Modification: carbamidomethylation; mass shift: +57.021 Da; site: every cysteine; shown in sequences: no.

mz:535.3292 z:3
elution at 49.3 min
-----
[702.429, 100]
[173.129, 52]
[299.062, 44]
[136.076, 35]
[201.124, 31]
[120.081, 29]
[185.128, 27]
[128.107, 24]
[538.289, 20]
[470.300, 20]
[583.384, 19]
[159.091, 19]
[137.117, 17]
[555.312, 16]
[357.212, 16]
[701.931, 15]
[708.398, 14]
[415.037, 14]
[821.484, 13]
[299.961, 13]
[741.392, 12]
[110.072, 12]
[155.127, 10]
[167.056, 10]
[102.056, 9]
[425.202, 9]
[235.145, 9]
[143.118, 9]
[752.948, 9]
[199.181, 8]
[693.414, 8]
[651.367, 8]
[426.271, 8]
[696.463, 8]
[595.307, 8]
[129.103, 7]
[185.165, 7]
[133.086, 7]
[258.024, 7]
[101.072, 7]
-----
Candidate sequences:
1. VTPTR(+10)TEIIILATR(+10) (prob. 0.99)
PTMs: a heavy SILAC label on R5 and a heavy SILAC label on R14; Formula: C58[13C]12H126N12[15N]8O21; Calculated mass: 1602.9572 Da; Bonds covered: 7 of 13; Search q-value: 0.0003; Protein: Small ribosomal subunit protein uS3 (RPS3, P23396); Protein positions: 41-54; Neutral mass: 1602.966 Da; Residues whose order the peaks leave open: P3-I8, A12-T13
Assigned peaks:
- imm. E, 102.056
- a2, 173.129
- y1, 185.128
- b2, 201.124
- y3, 357.212
- y4, 470.300
- y5, 583.384
- PTR(+10)TE internal, 595.307
- y12-H2O^2, 693.414
- y6, 696.463
- y12^2, 702.429
- PTR(+10)TEI internal, 708.398
- y13^2, 752.948

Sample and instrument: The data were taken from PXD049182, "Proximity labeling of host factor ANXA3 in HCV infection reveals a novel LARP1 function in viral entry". SILAC-labeled Huh7.5 cells, biotin labeling, streptavidin pull-down of mixed light/heavy lysates, SDS-PAGE and in-gel trypsin digestion; nanoAcquity C18 60 min gradient, Q Exactive DDA top15 HCD. Conditions of this sample: organism: Homo sapiens; hepatitis C virus; strain: Huh7.5; material: cell lysate streptavidin pull-down; extract: biotinylated proteins, streptavidin enrichment, in-gel trypsin digest. Cleavage enzyme: trypsin. Which instrument and fragmentation? Q Exactive and HCD.